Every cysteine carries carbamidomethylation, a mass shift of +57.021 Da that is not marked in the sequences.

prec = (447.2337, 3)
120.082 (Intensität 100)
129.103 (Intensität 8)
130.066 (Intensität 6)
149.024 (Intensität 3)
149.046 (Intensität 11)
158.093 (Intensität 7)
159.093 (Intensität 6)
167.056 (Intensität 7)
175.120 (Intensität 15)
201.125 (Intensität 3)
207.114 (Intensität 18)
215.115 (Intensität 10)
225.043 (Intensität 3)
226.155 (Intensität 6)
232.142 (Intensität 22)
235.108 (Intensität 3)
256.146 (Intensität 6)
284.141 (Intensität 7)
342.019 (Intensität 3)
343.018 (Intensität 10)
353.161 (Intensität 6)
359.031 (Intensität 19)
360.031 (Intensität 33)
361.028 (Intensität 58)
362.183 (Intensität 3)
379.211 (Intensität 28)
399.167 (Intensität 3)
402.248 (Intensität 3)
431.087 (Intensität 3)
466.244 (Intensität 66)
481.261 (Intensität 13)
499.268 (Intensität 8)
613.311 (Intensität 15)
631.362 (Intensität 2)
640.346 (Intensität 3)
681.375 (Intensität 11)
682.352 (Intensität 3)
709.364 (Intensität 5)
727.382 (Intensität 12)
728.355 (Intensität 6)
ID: KPWSLS(fo)FSFGR
Confidence in the match: moderate, 70%
Observed mass: 1338.679 Da
Peak assignments:
F immonium: 120.082
y4: 466.244
y3: 379.211
y2: 232.142
internal-FS-CO: 207.114
y5: 613.311
y1: 175.120
b4-H2O: 481.261
b6: 727.382
y2-NH3: 215.115
b4: 499.268
internal-PW: 284.141
y1-NH3: 158.093
b2: 226.155
internal-PW-CO: 256.146
W immonium: 159.093
b6-H2O: 709.364
internal-FS: 235.108
y3-NH3: 362.183
internal-SL: 201.125

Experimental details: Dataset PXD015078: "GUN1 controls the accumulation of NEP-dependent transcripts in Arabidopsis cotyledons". Sample origin: Arabidopsis thaliana. Digested with trypsin. Acquisition instrument: Q Exactive.